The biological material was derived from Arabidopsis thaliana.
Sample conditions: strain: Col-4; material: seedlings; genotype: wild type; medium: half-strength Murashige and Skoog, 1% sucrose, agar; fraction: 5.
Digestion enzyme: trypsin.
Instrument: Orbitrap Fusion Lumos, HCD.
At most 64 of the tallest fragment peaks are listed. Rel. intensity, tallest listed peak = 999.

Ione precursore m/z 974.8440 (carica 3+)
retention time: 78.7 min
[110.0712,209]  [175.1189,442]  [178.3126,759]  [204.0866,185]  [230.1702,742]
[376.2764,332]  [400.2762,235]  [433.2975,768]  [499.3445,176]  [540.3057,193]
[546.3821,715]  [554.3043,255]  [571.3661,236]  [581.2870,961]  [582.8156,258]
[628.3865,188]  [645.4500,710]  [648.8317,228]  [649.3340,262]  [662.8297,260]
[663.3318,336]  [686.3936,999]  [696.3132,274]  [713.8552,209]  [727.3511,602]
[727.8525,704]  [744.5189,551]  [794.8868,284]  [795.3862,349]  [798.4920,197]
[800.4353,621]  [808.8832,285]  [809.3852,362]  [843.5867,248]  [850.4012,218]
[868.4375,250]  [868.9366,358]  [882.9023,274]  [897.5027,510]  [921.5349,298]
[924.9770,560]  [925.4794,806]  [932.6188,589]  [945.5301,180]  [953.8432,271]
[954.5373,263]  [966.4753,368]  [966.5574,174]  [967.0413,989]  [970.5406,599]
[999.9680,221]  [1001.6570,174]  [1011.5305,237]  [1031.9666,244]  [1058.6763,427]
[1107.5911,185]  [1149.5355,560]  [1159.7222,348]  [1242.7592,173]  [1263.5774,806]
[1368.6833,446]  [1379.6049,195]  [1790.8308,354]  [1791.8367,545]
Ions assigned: 376.28 y1 +K(+229.16), 433.30 y2 +G, 546.38 y3 +L, 645.45 y4 +V, 744.52 y5 +V, 843.59 y6 +V, 1001.66 y8 +GT, 1058.68 y9 +G, 1159.72 y10 +T, 400.28 b2 +(+229.16)-AV, 499.34 b3 +V, 628.39 b4 +E, 798.49 b6 +GL, 970.54 b8 +GD, 1107.59 b9 +H, 554.30 b9++, 582.82 b10++ +G, 662.83 b11++ +C(+57.02), 727.35 b12++ +E, 808.88 b13++ +Y, 571.37 y10-H2O++, 1242.76 y11-CH4SO, 110.07 H immonium, 230.17 cleaved tag, 663.33 b11++ iso1, 727.85 b12++ iso1, 809.39 b13++ iso1
Hits:
- (+229.16)-AVVEGLGDHGC(+57.02)EYM(+15.99)TGGTVVVLGK(+229.16) - firm, 99%
Monoisotopic mass: 2921.5033 Da | Mass error: +2.4 ppm | Cleavages seen: 19 of 23 | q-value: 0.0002 | Neutral mass: 2921.510 Da | Residues whose order the peaks leave open: A1-V2, G5-L6, G7-D8, G17-T18